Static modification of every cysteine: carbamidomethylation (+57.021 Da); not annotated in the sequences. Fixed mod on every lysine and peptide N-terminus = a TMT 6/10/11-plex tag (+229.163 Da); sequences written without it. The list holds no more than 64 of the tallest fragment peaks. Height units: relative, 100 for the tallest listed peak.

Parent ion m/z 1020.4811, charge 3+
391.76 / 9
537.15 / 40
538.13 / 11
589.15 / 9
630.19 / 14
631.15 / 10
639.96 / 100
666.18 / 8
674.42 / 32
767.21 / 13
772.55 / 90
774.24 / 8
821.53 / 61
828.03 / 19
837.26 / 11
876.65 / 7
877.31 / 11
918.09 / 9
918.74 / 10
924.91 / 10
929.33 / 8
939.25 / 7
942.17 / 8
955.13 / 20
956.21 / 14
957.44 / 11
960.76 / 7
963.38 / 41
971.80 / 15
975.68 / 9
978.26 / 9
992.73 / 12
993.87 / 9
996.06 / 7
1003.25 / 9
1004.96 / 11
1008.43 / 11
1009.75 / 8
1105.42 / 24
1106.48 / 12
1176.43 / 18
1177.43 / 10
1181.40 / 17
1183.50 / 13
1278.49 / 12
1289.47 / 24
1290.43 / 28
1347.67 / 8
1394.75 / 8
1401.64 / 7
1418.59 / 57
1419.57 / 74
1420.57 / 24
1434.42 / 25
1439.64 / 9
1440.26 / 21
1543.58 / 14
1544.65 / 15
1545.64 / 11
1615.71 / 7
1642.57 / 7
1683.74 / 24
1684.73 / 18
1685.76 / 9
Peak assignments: y5 537.15, y5 isotope 538.13, b4 630.19, y12²⁺ 639.96, y6 666.18, y13-H3PO4²⁺ 674.42, y7 767.21, y14²⁺ or y15-H3PO4²⁺ 772.55, b6 774.24, y15²⁺ 821.53, y16-H2O²⁺ 876.65, b17-H3PO4²⁺ 939.25, y17²⁺ 942.17, y18²⁺ 978.26, b9 1105.42, b9 isotope 1106.48, b10 1176.43, b10 isotope 1177.43, y11 1181.40, y12 1278.49, b11 1289.47, b12-NH3 1401.64, b12 1418.59, y15-H3PO4 1543.58, y14 1544.65, y14 isotope 1545.64, b15-H3PO4 1683.74, b15-H3PO4 isotope 1684.73
ID: TSVLGSSEDAIEPVS[Phospho]PPEGMTEPGHAR
Posterior probability: 99%
Share of listed intensity explained: 56% | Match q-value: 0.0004 | Taxon: Mus musculus | Residues the ladder does not order: T1-L4, G5-S6, S7-D9, V14-S15, P17-M20, P23-R27

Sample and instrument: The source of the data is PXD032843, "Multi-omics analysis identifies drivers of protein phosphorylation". The sample originates from Mus musculus. Recorded for this sample: strain: Collaborative Cross strains (mixed in multiplex); material: liver; treatment: fasted 6 hours; extract: Fe-NTA phosphopeptide enrichment; multiplexed samples: male and female mice of 58 Collaborative Cross strains plus pooled reference. Proteolysis: trypsin. The fragmentation method was CID. Fragment tolerance: 0.5 m/z.